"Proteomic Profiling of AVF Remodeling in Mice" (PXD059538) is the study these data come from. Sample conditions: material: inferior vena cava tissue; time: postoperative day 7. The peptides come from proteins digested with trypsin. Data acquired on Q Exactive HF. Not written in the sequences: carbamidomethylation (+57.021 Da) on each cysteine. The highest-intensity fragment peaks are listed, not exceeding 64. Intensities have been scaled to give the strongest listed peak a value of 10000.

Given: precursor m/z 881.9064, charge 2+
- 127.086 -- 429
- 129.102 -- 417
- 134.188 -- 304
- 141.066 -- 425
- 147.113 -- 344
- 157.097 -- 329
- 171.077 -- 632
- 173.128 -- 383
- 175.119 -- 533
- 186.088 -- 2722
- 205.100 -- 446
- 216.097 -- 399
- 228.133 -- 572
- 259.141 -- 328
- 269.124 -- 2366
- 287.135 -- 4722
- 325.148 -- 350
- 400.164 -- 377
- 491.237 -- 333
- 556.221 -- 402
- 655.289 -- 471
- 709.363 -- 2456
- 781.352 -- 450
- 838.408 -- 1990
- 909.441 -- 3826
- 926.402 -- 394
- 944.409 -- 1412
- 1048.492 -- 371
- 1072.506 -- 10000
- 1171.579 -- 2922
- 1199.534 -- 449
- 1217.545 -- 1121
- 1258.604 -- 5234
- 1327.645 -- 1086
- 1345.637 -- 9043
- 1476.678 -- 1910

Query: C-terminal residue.
It is lysine (K).

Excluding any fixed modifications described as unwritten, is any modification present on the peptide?
No modifications to list.

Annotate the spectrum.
[(129.102, "y1-18"), (147.113, "y1"), (186.088, "b2"), (216.097, "int NT"), (259.141, "a3"), (269.124, "b3-18"), (287.135, "b3"), (400.164, "b4-18"), (709.363, "y6"), (838.408, "y7"), (909.441, "y8"), (1072.506, "y9"), (1171.579, "y10"), (1258.604, "y11"), (1345.637, "y12"), (1476.678, "y13")]

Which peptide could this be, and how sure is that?
ANTMSSVYAESFRGDK
Match confidence: very high, 99%

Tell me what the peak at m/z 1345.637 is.
The identity of the m/z 1345.637 peak is y12: the last 12 residues (SSVYAESFRGDK), charge 1+.

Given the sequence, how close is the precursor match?
The calculated value is m/z 881.9069, and the resulting error is -0.5 ppm.

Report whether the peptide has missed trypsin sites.
The sequence shows 1: after R13.

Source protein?
Integrin alpha-IIb (Itga2b, Q9QUM0), residues 179 to 194.